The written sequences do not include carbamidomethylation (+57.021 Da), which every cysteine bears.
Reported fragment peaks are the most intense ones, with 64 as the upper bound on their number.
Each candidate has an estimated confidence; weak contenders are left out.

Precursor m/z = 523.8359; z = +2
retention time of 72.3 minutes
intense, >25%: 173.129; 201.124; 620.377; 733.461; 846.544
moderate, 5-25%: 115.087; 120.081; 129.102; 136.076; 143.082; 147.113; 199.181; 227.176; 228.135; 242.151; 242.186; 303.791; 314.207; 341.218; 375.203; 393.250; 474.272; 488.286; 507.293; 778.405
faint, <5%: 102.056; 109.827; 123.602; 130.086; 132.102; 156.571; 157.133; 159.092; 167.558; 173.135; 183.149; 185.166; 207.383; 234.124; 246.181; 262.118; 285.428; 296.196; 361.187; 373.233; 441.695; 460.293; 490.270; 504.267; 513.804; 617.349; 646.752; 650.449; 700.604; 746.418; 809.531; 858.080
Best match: SLLLLNFVK - 0.70; or SILLLNFVK - 0.25
Leucine and isoleucine cannot be told apart here.
Observed mass: 1045.657 Da
What each peak is (best match): 173.13 a2; 201.12 b2; 620.38 y5; 846.54 y7; 733.46 y6; 129.10 y1-H2O; 120.08 immonium F; 314.21 b3; 375.20 LNF internal; 199.18 LL-CO internal; 147.11 y1; 227.18 LL internal; 507.29 y4; 228.14 LN internal; 488.29 LLNF internal; 341.22 LLN internal; 474.27 LNFV internal; 393.25 y3; 361.19 NFV internal; 130.09 y1-NH3; 262.12 NF internal; 490.27 y4-NH3; 246.18 y2; 296.20 b3-H2O; 234.12 NF-CO internal

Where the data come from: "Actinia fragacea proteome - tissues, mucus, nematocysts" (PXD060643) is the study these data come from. Taxon: Actinia fragacea. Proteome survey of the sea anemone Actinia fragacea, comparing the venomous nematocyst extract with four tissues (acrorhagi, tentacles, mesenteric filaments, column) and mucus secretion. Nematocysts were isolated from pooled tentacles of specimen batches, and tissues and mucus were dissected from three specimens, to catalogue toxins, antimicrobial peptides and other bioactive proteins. The sample: extract: SDT buffer protein extract, trypsin digest. Digested with trypsin. MS instrument: Q Exactive HF | fragmentation: HCD.